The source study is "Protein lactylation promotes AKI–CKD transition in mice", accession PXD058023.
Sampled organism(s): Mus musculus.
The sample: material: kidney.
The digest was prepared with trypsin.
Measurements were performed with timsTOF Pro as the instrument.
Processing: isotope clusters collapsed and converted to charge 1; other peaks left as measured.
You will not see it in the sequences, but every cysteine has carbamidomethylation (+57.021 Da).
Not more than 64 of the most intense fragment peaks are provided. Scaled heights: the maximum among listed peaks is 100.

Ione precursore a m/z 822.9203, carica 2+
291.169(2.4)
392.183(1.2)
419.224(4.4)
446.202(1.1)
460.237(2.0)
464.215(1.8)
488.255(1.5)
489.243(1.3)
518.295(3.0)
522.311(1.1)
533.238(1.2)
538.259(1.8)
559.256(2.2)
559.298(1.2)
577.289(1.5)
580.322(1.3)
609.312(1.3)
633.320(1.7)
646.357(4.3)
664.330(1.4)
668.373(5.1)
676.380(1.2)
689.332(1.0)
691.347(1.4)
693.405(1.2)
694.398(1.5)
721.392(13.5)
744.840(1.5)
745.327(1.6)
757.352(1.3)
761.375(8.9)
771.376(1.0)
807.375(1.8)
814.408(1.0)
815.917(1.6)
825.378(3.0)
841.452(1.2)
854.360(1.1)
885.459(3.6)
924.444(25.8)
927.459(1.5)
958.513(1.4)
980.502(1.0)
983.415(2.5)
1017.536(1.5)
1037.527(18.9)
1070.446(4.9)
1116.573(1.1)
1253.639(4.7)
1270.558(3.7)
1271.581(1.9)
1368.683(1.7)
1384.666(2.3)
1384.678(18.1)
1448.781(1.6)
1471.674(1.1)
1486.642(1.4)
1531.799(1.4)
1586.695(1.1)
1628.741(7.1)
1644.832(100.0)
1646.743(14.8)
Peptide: FLM[Oxidation]K[Lactyl]IYDQVQSGK, 75%
Measured neutral mass: 1643.826 Da
Annotated peaks: 291.169 is y3, 392.183 is internal IYD, 419.224 is y4, 518.295 is y5, 646.357 is y6, 693.405 is a5, 721.392 is b5, 761.375 is y7, 814.408 is prec-17^2+, 924.444 is y8, 1037.527 is y9, 1384.678 is y11, 1644.832 is prec